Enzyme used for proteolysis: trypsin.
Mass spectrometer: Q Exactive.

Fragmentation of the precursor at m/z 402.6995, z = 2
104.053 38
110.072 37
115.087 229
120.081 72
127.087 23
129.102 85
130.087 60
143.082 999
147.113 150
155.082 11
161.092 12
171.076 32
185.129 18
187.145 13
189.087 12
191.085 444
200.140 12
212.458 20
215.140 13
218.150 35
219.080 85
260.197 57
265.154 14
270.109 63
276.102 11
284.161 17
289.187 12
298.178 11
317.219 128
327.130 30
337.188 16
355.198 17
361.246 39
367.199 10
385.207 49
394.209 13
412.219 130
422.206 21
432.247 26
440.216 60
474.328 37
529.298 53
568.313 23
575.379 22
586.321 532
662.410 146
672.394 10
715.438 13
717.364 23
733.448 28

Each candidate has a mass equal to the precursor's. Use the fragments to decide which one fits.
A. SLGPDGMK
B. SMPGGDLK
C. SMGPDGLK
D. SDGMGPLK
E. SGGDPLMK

It is C, SMGPDGLK.

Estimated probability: 0.99
Fragment matches: y6 = 586.32 | a2 = 191.09 | y1 = 147.11 | y3 = 317.22 | b2 = 219.08 | y1-H2O = 129.10 | int(GPD) = 270.11 | y1-NH3 = 130.09 | y2 = 260.20 | y5 = 529.30 | imm(M) = 104.05 | int(GPDG) = 327.13 | y4 = 432.25 | int(GP-CO) = 127.09 | y7 = 717.36 | y6-H2O = 568.31 | y5++ = 265.15 | int(GP) = 155.08 | b3 = 276.10